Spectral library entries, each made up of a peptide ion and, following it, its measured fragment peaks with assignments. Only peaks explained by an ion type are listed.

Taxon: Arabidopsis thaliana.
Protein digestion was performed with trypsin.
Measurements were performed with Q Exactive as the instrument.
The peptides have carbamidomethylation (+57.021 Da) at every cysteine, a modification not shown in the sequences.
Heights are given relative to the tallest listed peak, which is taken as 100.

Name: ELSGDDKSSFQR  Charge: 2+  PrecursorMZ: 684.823
m/z: 175.118, int: 41, ion: y(1)
m/z: 215.138, int: 88, ion: a(2)
m/z: 225.124, int: 11, ion: b(2)-H2O
m/z: 243.132, int: 13, ion: b(2)
m/z: 303.179, int: 12, ion: y(2)
m/z: 312.155, int: 15, ion: b(3)-H2O
m/z: 434.220, int: 28, ion: y(7)++
m/z: 520.240, int: 21, ion: y(9)++
m/z: 563.758, int: 91, ion: y(10)++
m/z: 620.301, int: 26, ion: y(11)++
m/z: 624.310, int: 61, ion: y(5)
m/z: 675.816, int: 100, ion: prec-H2O++
m/z: 752.407, int: 35, ion: y(6)
m/z: 867.425, int: 18, ion: y(7)
m/z: 1039.477, int: 22, ion: y(9)
m/z: 1126.509, int: 66, ion: y(10)
Probability correct: 99%

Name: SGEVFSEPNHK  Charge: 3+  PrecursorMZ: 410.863
m/z: 102.055, int: 56, ion: immonium E
m/z: 110.071, int: 46, ion: immonium H
m/z: 117.066, int: 29, ion: a(2)
m/z: 120.081, int: 100, ion: immonium F
m/z: 129.102, int: 83, ion: y(1)-H2O
m/z: 130.086, int: 24, ion: y(1)-NH3
m/z: 145.061, int: 33, ion: b(2)
m/z: 147.113, int: 25, ion: y(1)
m/z: 274.103, int: 18, ion: b(3)
m/z: 284.172, int: 15, ion: y(2)
m/z: 286.140, int: 14, ion: int GEV
m/z: 495.266, int: 45, ion: y(4)
m/z: 606.302, int: 28, ion: y(5)-H2O
m/z: 711.338, int: 27, ion: y(6)
m/z: 858.415, int: 19, ion: y(7)
Probability correct: 99%

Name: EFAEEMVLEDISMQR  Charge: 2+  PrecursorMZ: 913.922
m/z: 249.123, int: 35, ion: a(2)
m/z: 330.130, int: 20, ion: int AEE
m/z: 459.190, int: 26, ion: b(4)-H2O
m/z: 521.255, int: 49, ion: y(4)
m/z: 634.330, int: 40, ion: y(5)
m/z: 749.362, int: 26, ion: y(6)
m/z: 878.403, int: 65, ion: y(7)
m/z: 991.485, int: 100, ion: y(8)
m/z: 1090.555, int: 46, ion: y(9)
m/z: 1221.589, int: 57, ion: y(10)
Probability correct: 99%

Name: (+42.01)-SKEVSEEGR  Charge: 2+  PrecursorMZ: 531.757
m/z: 84.081, int: 53, ion: immonium K-NH3
m/z: 158.093, int: 9, ion: y(1)-NH3
m/z: 232.141, int: 28, ion: y(2)
m/z: 240.135, int: 26, ion: b(2)-H2O
m/z: 258.146, int: 13, ion: b(2)
m/z: 361.182, int: 13, ion: y(3)
m/z: 369.178, int: 29, ion: b(3)-H2O
m/z: 387.187, int: 33, ion: b(3)
m/z: 467.241, int: 10, ion: y(8)++
m/z: 490.229, int: 12, ion: y(4)
m/z: 522.741, int: 17, ion: prec-H2O++
m/z: 577.260, int: 77, ion: y(5)
m/z: 676.322, int: 100, ion: y(6)
m/z: 805.367, int: 89, ion: y(7)
Probability correct: 99%